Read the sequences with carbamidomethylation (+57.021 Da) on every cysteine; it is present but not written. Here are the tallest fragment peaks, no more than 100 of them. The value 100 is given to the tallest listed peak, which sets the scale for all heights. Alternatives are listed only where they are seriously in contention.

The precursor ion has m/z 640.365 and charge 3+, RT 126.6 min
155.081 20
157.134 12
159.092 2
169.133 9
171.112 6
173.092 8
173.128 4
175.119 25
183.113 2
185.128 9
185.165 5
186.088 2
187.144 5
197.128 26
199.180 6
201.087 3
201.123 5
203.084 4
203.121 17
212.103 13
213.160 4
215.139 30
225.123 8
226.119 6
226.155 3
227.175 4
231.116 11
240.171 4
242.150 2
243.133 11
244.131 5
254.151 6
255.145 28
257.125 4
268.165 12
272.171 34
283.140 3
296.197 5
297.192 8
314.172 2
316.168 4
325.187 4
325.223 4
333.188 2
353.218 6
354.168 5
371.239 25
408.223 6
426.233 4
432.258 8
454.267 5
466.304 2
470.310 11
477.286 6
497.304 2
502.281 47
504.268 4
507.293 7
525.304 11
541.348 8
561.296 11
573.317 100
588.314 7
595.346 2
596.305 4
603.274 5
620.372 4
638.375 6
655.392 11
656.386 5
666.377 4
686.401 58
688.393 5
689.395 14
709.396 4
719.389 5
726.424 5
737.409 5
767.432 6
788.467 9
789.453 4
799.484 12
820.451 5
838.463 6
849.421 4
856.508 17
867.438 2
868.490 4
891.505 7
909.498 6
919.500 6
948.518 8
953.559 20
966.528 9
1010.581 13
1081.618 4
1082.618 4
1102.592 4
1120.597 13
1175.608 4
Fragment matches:
- 175.119: y1 +R
- 272.171: y2 +P
- 371.239: y3 +V
- 502.281: y4 +M
- 573.317: y5 +A
- 686.401: y6 +L
- 799.484: y7 +L
- 856.508: y8 +G
- 953.559: y9 +P
- 477.286: y9^2
- 1010.581: y10 +G
- 1081.618: y11 +A
- 173.092: b2 +AT
- 426.233: b5 +GPV
- 525.304: b6 +V
- 767.432: b8 +IE
- 838.463: b9 +A
- 909.498: b10 +A
- 966.528: b11 +G
- 1120.597: b13 +PG
- 255.145: y2-NH3
- 243.133: y4-NH3^2
- 155.081: b2-H2O
- 212.103: b3-H2O
- 408.223: b5-H2O
- 507.293: b6-H2O
- 620.372: b7-H2O
- 820.451: b9-H2O
- 948.518: b11-H2O
- 1102.592: b13-H2O
- 497.304: a6
- 157.134: LA-CO internal
- 169.133: PV-CO internal
- 171.112: GL internal
- 185.128: LA internal
- 185.165: VI-CO internal
- 197.128: PV internal
- 199.180: LL-CO internal
- 201.087: EA internal
- 203.084: AM internal
- 203.121: MV-CO internal
- 213.160: VI internal
- 226.119: AGP internal
- 227.175: LL internal
- 231.116: MV internal
- 254.151: GPV internal
- 268.165: PGL internal
- 283.140: AGPG internal
- 296.197: PVV internal
- 314.172: IEA internal
- 316.168: LAM internal
- 325.187: GPGL internal
- 353.218: GPVV internal
- 1082.618: y11 iso1
Candidate sequences:
1. ATGPVVIEAAGPGLLAMVPR (confidence 99%)
Calculated mass: 1918.0710 Da
Intensity explained: 72%
Bond coverage: 15 of 19
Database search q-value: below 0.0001
Protein: Thiamine diphosphokinase (SPO1321, Q5LTU1)
Order not shown by the fragments: A1-T2, G3-V5, I7-E8
Looks chimeric with: EIELEDKFENMGAQMVKEVASR (4+, m/z 639.06): y3 333.188, y4 432.258, y5 561.296, y6 689.395, y7 788.467, y8 919.500

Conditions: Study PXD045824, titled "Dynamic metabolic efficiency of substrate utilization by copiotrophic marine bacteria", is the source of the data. The study's record names Alteromonas macleodii and Ruegeria pomeroyi DSS-3. The sample: strain: DSS-3; material: cells; medium: glucose + acetate. The digestion used trypsin. Acquisition was done on Orbitrap Fusion.